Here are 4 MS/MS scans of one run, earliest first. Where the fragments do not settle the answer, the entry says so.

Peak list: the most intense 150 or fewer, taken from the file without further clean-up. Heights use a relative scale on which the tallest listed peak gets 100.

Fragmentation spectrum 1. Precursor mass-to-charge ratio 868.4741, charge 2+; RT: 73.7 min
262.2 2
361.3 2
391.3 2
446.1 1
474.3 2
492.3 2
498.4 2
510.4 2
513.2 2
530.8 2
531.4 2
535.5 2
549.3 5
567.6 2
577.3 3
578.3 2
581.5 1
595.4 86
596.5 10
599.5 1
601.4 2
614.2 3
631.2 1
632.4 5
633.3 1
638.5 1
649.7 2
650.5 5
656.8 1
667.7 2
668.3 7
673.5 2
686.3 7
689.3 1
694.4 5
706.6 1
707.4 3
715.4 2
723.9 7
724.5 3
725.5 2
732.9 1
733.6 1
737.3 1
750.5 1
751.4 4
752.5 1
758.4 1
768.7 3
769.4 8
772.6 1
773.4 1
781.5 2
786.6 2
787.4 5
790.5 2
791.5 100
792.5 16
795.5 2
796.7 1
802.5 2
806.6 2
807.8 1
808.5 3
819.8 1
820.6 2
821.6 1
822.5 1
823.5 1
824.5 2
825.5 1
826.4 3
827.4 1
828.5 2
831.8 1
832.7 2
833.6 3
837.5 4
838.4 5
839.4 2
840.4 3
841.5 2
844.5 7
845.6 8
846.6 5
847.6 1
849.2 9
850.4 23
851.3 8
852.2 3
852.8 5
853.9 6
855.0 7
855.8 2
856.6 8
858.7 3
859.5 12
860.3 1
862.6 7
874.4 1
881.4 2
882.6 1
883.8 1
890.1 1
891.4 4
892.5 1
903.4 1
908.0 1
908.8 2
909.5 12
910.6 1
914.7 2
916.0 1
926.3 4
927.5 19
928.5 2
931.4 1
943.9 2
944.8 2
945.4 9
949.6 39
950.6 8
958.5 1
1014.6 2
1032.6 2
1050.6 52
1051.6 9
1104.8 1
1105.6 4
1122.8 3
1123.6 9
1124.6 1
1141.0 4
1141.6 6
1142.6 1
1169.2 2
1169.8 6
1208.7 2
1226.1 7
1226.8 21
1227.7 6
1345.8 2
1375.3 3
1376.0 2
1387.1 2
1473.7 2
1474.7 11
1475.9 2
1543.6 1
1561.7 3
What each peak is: -
Ranked matches: unidentified

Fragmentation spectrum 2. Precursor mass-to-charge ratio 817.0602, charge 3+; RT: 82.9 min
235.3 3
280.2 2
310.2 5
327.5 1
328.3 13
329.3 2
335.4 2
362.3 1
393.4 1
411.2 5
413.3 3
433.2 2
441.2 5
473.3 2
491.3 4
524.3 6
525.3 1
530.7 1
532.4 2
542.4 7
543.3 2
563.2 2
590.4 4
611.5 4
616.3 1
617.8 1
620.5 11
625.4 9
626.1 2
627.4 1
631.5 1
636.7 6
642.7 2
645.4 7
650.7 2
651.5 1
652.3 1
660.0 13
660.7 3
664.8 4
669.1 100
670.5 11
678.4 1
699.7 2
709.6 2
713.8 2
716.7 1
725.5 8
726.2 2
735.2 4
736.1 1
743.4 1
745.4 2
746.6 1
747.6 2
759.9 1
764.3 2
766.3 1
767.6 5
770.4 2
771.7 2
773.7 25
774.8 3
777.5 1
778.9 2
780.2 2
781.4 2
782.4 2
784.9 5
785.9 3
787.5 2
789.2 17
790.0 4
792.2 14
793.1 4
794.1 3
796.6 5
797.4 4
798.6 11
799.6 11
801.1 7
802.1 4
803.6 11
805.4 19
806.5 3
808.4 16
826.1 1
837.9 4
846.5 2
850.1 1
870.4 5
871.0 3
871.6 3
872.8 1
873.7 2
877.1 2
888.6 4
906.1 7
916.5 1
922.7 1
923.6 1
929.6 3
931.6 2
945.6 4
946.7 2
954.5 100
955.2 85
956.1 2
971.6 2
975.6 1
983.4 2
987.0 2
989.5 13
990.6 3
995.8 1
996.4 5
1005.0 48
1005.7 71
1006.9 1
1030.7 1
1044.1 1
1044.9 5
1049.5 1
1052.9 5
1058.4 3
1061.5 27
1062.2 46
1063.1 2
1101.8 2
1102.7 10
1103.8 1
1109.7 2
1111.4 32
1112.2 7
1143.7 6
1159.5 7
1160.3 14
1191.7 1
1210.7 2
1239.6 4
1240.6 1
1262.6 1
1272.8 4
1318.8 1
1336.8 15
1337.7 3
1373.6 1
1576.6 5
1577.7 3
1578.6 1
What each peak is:
792.2  y7
929.6  y8
1576.6  y14
789.2  y14²⁺
870.4  y15²⁺
906.1  y16²⁺
954.5  y17²⁺
1005.0  y18²⁺
670.5  y18³⁺
1061.5  y19²⁺
1111.4  y20²⁺
1159.5  y21²⁺
773.7  y21³⁺
328.3  b3
441.2  b4
542.4  b5
310.2  b3-H2O
524.3  b5-H2O
525.3  b5-H2O 13C
543.3  b5 13C
793.1  y7 13C
1577.7  y14 13C
Ranked matches:
1. MPVITPAYPSMC(cam)ATHNITESTK (prob. 0.99)
Residues the ladder does not order: P9-T14, N16-K22

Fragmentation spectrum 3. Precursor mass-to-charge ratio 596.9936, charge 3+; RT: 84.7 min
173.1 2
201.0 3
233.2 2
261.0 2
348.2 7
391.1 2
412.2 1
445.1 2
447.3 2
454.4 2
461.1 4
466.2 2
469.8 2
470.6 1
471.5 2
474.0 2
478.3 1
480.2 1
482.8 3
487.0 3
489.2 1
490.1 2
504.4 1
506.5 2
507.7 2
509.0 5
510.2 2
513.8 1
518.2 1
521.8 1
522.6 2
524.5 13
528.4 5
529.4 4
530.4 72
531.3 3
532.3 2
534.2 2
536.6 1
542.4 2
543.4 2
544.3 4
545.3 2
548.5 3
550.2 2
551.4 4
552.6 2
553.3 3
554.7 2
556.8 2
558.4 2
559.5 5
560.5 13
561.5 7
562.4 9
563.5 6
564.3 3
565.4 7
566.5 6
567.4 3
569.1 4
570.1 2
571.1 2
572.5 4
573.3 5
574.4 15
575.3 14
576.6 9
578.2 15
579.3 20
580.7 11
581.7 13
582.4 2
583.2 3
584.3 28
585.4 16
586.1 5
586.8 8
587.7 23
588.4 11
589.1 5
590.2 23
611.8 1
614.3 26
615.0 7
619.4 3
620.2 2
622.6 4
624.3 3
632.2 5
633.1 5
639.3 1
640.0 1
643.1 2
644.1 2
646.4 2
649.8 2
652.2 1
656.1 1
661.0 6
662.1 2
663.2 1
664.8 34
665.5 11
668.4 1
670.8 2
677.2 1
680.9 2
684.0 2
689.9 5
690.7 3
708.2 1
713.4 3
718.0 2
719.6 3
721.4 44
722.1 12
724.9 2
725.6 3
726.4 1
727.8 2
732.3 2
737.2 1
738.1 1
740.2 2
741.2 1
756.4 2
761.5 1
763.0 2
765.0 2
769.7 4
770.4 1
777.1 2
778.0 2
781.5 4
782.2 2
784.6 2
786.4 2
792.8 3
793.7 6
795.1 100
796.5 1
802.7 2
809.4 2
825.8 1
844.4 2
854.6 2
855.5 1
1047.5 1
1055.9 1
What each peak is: -
Ranked matches: none found

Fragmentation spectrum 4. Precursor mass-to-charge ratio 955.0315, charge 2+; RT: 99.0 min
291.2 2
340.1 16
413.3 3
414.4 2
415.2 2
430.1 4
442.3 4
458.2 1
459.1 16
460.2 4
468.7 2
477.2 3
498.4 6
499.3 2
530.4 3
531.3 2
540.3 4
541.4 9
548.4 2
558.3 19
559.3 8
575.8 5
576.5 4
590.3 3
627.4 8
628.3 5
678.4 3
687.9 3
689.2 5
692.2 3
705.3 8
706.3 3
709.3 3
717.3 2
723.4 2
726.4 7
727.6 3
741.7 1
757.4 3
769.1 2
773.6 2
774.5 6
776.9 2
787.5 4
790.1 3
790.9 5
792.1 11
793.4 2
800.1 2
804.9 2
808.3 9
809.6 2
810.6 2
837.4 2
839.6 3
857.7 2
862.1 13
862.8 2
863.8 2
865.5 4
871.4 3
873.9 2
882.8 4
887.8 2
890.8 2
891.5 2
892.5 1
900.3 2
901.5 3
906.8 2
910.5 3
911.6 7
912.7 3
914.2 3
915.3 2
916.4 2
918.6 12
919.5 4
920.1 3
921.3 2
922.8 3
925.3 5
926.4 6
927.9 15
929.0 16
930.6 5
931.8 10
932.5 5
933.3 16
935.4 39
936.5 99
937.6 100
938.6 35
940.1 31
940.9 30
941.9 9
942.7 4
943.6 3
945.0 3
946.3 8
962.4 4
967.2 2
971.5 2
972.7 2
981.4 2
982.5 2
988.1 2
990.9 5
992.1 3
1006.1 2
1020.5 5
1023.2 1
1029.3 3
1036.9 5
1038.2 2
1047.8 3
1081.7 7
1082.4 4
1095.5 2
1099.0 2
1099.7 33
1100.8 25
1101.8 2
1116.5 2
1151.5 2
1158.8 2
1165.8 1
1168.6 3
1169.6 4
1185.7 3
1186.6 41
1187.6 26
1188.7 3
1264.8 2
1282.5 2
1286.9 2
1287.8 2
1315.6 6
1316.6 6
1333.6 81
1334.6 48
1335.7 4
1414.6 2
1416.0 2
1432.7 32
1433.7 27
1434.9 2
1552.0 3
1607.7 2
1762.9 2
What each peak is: -
Ranked matches: unidentified

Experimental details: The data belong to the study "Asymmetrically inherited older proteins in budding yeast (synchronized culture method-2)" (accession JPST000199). The sample material stems from Saccharomyces cerevisiae. The sample: run type: fraction series; material: daughter cells; time: one synchronized cell cycle from virgin G1 cells; fraction: 15. Protease: trypsin. The peptides were measured on LTQ Orbitrap. Fragments were measured at unit resolution, so match them within 0.5 m/z.